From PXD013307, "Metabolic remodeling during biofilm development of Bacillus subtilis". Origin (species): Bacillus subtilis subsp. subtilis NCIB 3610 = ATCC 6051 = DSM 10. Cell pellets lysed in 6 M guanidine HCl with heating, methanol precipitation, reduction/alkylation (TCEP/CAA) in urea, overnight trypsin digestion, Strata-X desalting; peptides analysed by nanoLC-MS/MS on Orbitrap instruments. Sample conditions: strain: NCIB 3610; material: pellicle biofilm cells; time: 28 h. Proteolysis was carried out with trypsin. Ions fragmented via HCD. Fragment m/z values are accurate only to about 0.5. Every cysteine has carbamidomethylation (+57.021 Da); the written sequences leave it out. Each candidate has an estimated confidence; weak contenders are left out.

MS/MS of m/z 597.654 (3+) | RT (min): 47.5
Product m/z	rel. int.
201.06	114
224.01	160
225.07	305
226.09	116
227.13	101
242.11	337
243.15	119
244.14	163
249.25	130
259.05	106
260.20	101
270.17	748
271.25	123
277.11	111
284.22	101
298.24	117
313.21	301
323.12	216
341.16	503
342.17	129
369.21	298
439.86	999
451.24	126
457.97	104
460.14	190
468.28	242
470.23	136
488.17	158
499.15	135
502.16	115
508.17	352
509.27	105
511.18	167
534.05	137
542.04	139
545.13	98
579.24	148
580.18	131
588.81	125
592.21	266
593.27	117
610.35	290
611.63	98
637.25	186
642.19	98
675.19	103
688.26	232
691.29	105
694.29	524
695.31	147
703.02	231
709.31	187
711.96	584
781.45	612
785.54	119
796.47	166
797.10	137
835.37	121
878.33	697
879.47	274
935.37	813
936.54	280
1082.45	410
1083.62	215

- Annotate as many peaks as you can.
  - 439.86: y8++
- 935.37: y9+
- 270.17: b3+ or y2-H2O+
- 878.33: y8+
- 781.45: y7+
- 711.96: y14++
- 694.29: y6+
- 341.16: a4+
- 1082.45: y10+
- 508.17: y4+
- 242.11: a3+
- 369.21: b4+
- 610.35: b7+
- 936.54: y9+ iso1
- 879.47: y8+ iso1
- 468.28: y9++
- 1083.62: y10+ iso1
- 709.31: b8+
- 637.25: y5+
- 695.31: y6+ iso1
- 542.04: y10++
- 451.24: y3+
- 509.27: y4+ iso1
- 642.19: b14++

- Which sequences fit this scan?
  VAVVPGSVFGPSGEGYIR
Certainty: very high

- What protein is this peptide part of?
  Putative aminotransferase YugH (yugH, Q795M6), residues 344 to 361.

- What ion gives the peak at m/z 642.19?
  The peak at m/z 642.19 comes from b14++, that is, the first 14 residues (VAVVPGSVFGPSGE), charge 2+.